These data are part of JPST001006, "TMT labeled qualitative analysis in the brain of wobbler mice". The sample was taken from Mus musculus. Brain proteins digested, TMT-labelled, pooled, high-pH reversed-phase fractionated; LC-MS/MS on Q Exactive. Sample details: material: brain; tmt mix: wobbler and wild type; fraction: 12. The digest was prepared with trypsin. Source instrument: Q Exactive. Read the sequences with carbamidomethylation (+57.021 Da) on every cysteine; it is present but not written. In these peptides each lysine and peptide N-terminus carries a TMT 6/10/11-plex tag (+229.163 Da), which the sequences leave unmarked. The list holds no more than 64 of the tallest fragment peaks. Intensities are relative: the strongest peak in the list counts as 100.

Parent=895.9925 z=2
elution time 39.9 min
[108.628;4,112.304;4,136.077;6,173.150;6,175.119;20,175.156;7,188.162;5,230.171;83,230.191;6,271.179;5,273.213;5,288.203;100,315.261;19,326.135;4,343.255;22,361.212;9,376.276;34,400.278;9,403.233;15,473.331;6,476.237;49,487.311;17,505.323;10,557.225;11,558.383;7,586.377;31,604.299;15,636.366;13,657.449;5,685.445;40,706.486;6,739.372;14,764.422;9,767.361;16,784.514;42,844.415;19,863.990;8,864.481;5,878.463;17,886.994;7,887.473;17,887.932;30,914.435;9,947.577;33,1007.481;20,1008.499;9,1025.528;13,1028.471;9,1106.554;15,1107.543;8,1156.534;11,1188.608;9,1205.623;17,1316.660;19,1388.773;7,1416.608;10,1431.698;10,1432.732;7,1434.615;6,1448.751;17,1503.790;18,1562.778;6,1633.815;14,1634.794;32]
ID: IGSVVVYPTQDDLR [confident, 99%]
Elemental formula: C77[13C]4H132N19[15N]O25 | Theoretical neutral mass: 1789.9777 Da | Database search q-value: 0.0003
Assigned peaks: 136.077: imm. Y, 175.119: y(1)+, 230.171: cleaved tag, 271.179: y(2)-NH3+, 288.203: y(2)+, 315.261: a(1)+, 343.255: b(1)+, 400.278: b(2)+, 403.233: y(3)+, 487.311: b(3)+, 557.225: int(PTQDD), 558.383: a(4)+, 586.377: b(4)+, 657.449: a(5)+, 685.445: b(5)+, 784.514: b(6)+, 844.415: y(7)+, 886.994: parent-H2O++, 947.577: b(7)+, 1007.481: y(8)+, 1106.554: y(9)+, 1205.623: y(10)+, 1388.773: b(11)+, 1448.751: y(13)+, 1503.790: b(12)+